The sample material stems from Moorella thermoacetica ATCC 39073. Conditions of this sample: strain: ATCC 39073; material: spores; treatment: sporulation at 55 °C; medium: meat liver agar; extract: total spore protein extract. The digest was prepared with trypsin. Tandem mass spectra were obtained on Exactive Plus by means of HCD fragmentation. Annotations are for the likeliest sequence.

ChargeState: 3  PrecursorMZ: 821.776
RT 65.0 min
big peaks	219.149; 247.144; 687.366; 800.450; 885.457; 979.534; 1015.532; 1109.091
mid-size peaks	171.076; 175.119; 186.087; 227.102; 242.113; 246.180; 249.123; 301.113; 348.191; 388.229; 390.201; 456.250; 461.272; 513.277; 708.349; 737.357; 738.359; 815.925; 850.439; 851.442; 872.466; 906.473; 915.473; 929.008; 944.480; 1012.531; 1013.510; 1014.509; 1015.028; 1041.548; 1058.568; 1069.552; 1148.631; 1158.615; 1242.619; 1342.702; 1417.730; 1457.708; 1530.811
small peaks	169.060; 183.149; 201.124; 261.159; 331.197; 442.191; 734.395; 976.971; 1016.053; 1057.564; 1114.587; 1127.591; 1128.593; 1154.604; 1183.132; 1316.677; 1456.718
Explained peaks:
mz,ion
219.149,a2
1109.091,y20++
687.366,y6
247.144,b2
979.534,y17++
800.450,y7
1058.568,y19++
872.466,y15++
461.272,y4
1069.552,y10
815.925,y14++
929.008,y16++
246.180,y2
249.123,int. FT
227.102,int. PE
1012.531,y9
915.473,y8
348.191,b3
442.191,int. PESQ
734.395,y13++
ID: VFTSATLIYRLEGPDLPESQVK (0.99)
Theoretical neutral mass: 2462.3057 Da
Bond coverage: 14 of 21
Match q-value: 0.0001
Likely co-fragmented peptide: NADVDLYISFDNVR, charge 2, m/z 820.90; its peaks: y1 175.119, b2 186.087, b3 301.113, y3 388.229, y6 737.357, y7 850.439, y8 1013.510